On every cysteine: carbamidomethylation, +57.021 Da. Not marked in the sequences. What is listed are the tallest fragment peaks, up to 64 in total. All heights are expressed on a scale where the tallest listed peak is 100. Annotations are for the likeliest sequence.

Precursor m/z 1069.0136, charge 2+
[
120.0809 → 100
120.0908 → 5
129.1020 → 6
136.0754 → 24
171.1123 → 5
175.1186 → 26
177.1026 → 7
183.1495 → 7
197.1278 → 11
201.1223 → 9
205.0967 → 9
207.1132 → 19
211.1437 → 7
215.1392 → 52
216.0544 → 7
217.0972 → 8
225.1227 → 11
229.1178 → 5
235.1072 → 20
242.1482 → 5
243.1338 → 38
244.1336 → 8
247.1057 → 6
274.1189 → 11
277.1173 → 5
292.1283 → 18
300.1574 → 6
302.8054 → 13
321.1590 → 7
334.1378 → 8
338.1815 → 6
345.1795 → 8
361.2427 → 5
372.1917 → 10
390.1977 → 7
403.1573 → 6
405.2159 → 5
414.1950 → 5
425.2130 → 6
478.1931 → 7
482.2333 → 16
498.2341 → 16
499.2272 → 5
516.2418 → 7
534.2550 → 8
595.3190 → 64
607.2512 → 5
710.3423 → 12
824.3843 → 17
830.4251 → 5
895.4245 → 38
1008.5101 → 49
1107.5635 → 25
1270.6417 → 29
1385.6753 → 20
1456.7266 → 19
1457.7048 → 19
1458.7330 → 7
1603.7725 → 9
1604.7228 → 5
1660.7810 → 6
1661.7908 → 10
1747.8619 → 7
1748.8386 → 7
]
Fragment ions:
  120.0809 Imm-F
  595.3190 y5
  215.1392 a2
  1008.5101 y9
  243.1338 b2
  895.4245 y8
  1270.6417 y11
  175.1186 y1
  136.0754 Imm-Y
  235.1072 int. FS
  1385.6753 y12
  207.1132 int. FS-CO
  292.1283 int. FSG
  824.3843 y7
  482.2333 y4
  710.3423 y6
  225.1227 b2-H2O
  274.1189 int. FSG-H2O
  372.1917 b3-H2O
  1661.7908 y15 13C
  1603.7725 y14
  201.1223 int. DL-CO
  205.0967 int. GF
  217.0972 int. FS-H2O
  334.1378 int. FAD
  534.2550 b5
  516.2418 b5-H2O
  321.1590 y2-NH3
  390.1977 b3
  177.1026 int. GF-CO
  1660.7810 y15
  338.1815 y2
  425.2130 y3
  171.1123 int. LG
  229.1178 int. DL
  414.1950 int. LAND
Rank 1: ELFSGFADYVLANDLGSYR (very high, 99%)
Modifications: none; Elemental formula: C98H141N23O31; Theoretical neutral mass: 2136.0164 Da; Precursor error: -1.7 ppm; Share of listed intensity explained: 75%; Cleavages seen: 15 of 18; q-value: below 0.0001; Taxon: Proteus mirabilis; Observed mass: 2136.013 Da

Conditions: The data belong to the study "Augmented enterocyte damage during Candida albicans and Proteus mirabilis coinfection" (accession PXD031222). The study's record names Candida albicans and Proteus mirabilis HI4320. Experimental condition: strain: HI4320; medium: KBM cell culture medium; treatment: none (unconditioned medium); time: 5 h. Proteolytic enzyme: trypsin. Instrument: Q Exactive HF.